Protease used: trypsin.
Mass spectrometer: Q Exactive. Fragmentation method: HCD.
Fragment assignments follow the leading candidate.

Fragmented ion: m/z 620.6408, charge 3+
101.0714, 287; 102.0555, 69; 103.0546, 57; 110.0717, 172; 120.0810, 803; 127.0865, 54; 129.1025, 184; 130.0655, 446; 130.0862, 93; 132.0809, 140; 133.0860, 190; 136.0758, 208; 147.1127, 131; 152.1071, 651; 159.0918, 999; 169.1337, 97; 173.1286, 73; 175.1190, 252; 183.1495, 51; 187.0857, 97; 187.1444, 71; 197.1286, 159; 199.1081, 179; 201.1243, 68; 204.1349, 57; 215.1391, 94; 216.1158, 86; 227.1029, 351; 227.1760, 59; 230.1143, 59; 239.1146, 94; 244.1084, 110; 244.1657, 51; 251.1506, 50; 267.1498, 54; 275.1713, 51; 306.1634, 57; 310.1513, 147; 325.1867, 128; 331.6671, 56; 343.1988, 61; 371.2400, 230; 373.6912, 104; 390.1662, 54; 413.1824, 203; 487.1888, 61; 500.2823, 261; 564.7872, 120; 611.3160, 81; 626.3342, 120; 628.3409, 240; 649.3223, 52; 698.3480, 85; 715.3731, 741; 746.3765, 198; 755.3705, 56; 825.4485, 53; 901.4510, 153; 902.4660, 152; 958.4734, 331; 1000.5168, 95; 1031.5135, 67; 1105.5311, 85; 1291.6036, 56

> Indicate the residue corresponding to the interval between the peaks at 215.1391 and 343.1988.
The separation is 128.0597, consistent with glutamine (Q) at residue mass 128.0586.

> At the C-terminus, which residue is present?
Arginine (R)

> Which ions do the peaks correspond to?
175.1190: y1, 371.2400: y2, 500.2823: y3, 628.3409: y4, 715.3731: y5, 901.4510: y6, 958.4734: y7, 215.1391: b2, 343.1988: b3, 755.3705: b6, 611.3160: y4-NH3, 306.1634: y4-NH3^2, 698.3480: y5-NH3, 197.1286: b2-H2O, 325.1867: b3-H2O, 187.1444: a2, 199.1081: int(PE-CO), 227.1029: int(PE), 230.1143: int(TQ), 244.1084: int(GW), 413.1824: int(PEW), 101.0714: Q immonium, 102.0555: E immonium, 120.0810: F immonium, 159.0918: W immonium

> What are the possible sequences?
LTQPEWFGWSQEK[Crotonyl]R
Match confidence: near certain, 99%

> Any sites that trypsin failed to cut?
No.

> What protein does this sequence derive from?
Periplasmic oligopeptide-binding protein OppA (oppA, P23843), residues 353 to 366.

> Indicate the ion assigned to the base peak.
The signal at m/z 159.0918 corresponds to W immonium, namely the immonium ion of tryptophan.